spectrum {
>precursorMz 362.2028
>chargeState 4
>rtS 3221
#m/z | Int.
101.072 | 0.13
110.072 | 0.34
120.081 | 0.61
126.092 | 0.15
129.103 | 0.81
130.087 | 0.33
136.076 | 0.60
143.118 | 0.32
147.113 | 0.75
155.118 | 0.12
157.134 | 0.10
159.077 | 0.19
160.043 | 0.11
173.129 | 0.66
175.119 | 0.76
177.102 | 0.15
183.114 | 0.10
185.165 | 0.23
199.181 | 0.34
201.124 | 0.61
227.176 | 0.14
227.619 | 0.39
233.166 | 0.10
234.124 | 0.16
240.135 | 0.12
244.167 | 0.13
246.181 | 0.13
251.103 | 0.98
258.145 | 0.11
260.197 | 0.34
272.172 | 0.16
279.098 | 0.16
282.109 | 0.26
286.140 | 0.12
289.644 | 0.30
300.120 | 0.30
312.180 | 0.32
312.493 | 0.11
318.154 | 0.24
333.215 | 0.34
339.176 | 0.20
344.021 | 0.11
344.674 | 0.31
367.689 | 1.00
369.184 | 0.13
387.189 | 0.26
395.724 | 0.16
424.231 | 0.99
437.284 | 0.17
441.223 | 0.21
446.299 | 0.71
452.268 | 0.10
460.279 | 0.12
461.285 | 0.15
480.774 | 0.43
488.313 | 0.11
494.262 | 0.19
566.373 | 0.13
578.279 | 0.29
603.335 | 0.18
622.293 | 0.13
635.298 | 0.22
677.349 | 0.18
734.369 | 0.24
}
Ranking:
* (cam)-TVEGVLIVHEHR, 45%
Assigned peaks:
H immonium	110.072
b1	159.077
y1	175.119
b2-H2O	240.135
b2	258.145
y4++	289.644
y2	312.180
y5++	339.176
b3-H2O	369.184
b3	387.189
y6++	395.724
y3	441.223
y7++	452.268
y4	578.279
y5	677.349

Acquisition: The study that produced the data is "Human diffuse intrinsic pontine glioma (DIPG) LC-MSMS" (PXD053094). In terms of species, the sample is from Homo sapiens. The sample: material: anti-Flag immunoprecipitate from whole-cell lysate; extract: Flag affinity pull-down, SDS-PAGE gel bands. Proteins were proteolysed with trypsin. Acquired on Q Exactive HF with HCD.